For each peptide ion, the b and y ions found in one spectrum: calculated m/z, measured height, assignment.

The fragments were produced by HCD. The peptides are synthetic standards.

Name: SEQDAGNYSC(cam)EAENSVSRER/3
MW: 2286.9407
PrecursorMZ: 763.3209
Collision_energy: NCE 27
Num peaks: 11
175.119 89 y1
217.082 174 b2
460.167 82 b4
668.799 80 y11^2
712.315 160 y12^2
793.847 273 y13^2
850.868 173 y14^2
879.379 999 y15^2
914.898 478 y16^2
972.411 812 y17^2
1036.440 403 y18^2

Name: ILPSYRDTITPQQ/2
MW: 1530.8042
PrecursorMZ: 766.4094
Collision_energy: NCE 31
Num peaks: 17
147.076 182 y1
227.175 140 b2
275.135 102 y2
372.188 999 y3
473.235 216 y4
653.325 58 y11^2
730.425 24 b6
845.452 25 b7
946.499 60 b8
958.495 27 y8
1059.583 121 b9
1121.559 34 y9
1160.631 460 b10
1208.591 52 y10
1305.643 564 y11
1385.742 65 b12
1418.727 5 y12

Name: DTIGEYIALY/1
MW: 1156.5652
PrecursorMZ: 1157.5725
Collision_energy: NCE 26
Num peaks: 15
182.081 7 y1
217.082 15 b2
295.165 51 y2
330.166 52 b3
366.202 28 y3
387.187 63 b4
479.286 40 y4
516.230 323 b5
642.350 79 y5
679.293 806 b6
792.377 537 b7
828.414 25 y7
863.415 999 b8
941.498 14 y8
976.499 356 b9

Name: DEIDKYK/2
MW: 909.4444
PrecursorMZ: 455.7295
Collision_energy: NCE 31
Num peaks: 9
147.113 934 y1
245.077 820 b2
310.176 423 y2
333.695 191 y5^2
398.216 147 y6^2
438.271 132 y3
553.298 833 y4
666.382 999 y5
764.346 154 b6

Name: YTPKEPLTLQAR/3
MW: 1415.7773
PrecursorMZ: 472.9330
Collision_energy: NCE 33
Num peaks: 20
175.119 677 y1
246.156 207 y2
265.118 607 b2
294.677 49 y5^2
374.215 627 y3
399.745 91 y7^2
415.226 53 b7^2
464.267 219 y8^2
487.299 551 y4
490.266 63 b4
528.314 152 y9^2
576.840 690 y10^2
588.346 996 y5
627.364 121 y11^2
701.430 87 y6
716.361 91 b6
798.483 999 y7
829.445 86 b7
927.526 466 y8
1055.621 54 y9

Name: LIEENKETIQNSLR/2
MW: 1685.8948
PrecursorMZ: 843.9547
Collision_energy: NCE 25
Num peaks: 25
175.119 130 y1
227.175 202 b2
288.203 28 y2
356.218 94 b3
375.235 32 y3
485.261 112 b4
489.278 142 y4
599.304 110 b5
601.828 177 y10^2
617.337 382 y5
666.349 355 y11^2
727.398 107 b6
730.421 147 y6
730.871 999 y12^2
787.413 171 y13^2
831.468 566 y7
856.441 234 b7
957.489 86 b8
960.511 823 y8
1070.573 117 b9
1088.606 254 y9
1198.631 37 b10
1202.649 235 y10
1331.691 99 y11
1460.734 113 y12

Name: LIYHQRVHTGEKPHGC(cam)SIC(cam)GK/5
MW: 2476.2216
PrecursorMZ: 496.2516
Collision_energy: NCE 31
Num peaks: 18
147.113 230 y1
204.134 104 y2
227.175 108 b2
364.165 207 y3
477.249 89 y4
477.555 98 y13^3
508.226 98 y9^2
564.281 999 y5
585.313 59 b15^3
608.298 90 y16^3
650.984 355 y17^3
665.306 74 y12^2
667.667 115 b17^3
696.671 350 y18^3
715.829 107 y13^2
751.025 67 y19^3
781.333 130 y7
1015.445 58 y9

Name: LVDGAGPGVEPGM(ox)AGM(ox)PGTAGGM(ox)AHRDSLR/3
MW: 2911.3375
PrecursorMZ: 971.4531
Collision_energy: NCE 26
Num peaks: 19
213.160 190 b2
328.187 96 b3
375.235 163 y3
385.208 74 b4
456.245 150 b5
513.267 284 b6
593.791 60 y11^2
667.341 89 b8
721.352 233 y14^2
766.409 235 b9
823.380 72 y16^2
895.452 297 b10
1009.454 999 y20^2
1073.975 576 y21^2
1123.509 54 y22^2
1152.020 82 y23^2
1200.546 366 y24^2
1229.057 330 y25^2
1350.600 144 y28^2

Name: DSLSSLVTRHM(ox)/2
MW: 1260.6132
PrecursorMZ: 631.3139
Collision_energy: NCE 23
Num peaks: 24
166.053 273 y1
203.066 131 b2
303.112 430 y2
316.150 220 b3
386.710 31 y6^2
403.182 274 b4
430.226 161 y7^2
459.213 247 y3
473.742 603 y8^2
490.214 87 b5
530.284 557 y9^2
548.791 372 b10^2
560.261 868 y4
573.800 639 y10^2
603.298 204 b6
659.329 999 y5
702.367 133 b7
772.413 419 y6
803.415 54 b8
859.445 574 y7
946.477 625 y8
959.516 279 b9
1059.562 34 y9
1096.575 170 b10

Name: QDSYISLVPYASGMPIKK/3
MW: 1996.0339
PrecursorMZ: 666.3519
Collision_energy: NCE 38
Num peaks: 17
147.113 154 y1
244.093 235 b2
275.208 403 y2
331.125 143 b3
388.292 26 y3
485.345 999 y4
494.188 109 b4
546.299 338 y10^2
616.385 83 y5
673.407 173 y6
694.304 84 b6
760.439 406 y7
807.388 30 b7
831.476 638 y8
994.539 440 y9
1091.592 817 y10
1190.660 27 y11

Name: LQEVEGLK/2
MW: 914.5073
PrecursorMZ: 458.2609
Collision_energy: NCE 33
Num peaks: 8
147.113 456 y1
242.150 408 b2
260.197 104 y2
317.218 304 y3
446.261 304 y4
545.329 328 y5
674.372 999 y6
802.430 320 y7

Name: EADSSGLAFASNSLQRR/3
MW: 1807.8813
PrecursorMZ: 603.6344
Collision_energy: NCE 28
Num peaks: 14
175.119 14 y1
201.087 39 b2
316.114 10 b3
430.738 29 y7^2
466.257 78 y8^2
539.791 220 y9^2
547.199 2 b6
575.310 560 y10^2
631.852 197 y11^2
660.363 999 y12^2
703.879 688 y13^2
747.395 399 y14^2
804.908 524 y15^2
840.427 74 y16^2

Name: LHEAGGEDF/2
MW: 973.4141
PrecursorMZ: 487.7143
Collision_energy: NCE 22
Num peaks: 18
166.086 825 y1
251.150 55 b2
281.113 511 y2
283.140 2 b6^2
347.661 69 b7^2
380.193 77 b3
405.175 268 b8^2
410.156 13 y3
451.230 96 b4
467.177 10 y4
508.251 77 b5
524.199 17 y5
565.273 101 b6
595.236 8 y6
694.315 553 b7
724.278 8 y7
809.342 999 b8
861.337 2 y8